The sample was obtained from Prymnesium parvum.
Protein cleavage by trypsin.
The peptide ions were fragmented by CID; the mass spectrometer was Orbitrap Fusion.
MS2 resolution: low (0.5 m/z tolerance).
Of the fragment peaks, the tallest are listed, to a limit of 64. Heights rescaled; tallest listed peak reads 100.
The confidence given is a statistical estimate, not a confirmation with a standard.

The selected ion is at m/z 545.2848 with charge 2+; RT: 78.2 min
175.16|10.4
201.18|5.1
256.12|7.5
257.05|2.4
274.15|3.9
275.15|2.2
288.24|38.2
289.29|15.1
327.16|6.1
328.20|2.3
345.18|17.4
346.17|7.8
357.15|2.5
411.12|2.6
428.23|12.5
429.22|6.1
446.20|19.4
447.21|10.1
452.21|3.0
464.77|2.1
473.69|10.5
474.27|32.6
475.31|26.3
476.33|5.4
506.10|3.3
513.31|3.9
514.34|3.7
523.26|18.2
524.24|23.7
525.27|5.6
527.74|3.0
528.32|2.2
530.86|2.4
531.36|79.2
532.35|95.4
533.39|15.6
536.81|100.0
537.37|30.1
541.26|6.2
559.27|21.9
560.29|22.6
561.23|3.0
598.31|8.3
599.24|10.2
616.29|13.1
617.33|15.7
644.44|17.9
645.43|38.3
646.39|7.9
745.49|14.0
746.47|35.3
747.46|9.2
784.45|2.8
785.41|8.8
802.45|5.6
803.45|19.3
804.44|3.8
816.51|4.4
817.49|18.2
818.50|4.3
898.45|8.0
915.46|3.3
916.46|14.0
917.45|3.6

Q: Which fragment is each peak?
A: 175.16 = y1, 288.24 = y2, 474.27 = y3, 531.36 = y4, 644.44 = y5, 745.49 = y6, 816.51 = y7, 274.15 = b3, 345.18 = b4, 446.20 = b5, 559.27 = b6, 616.29 = b7, 802.45 = b8, 915.46 = b9, 513.31 = y4-H2O, 256.12 = b3-H2O, 327.16 = b4-H2O, 428.23 = b5-H2O, 541.26 = b6-H2O, 598.31 = b7-H2O, 784.45 = b8-H2O

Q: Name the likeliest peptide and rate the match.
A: GSEATIGWLR
Chance of being right: 99%
Lower-ranked matches: none

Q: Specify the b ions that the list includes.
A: b3, b4, b5, b6, b7, b8 and b9.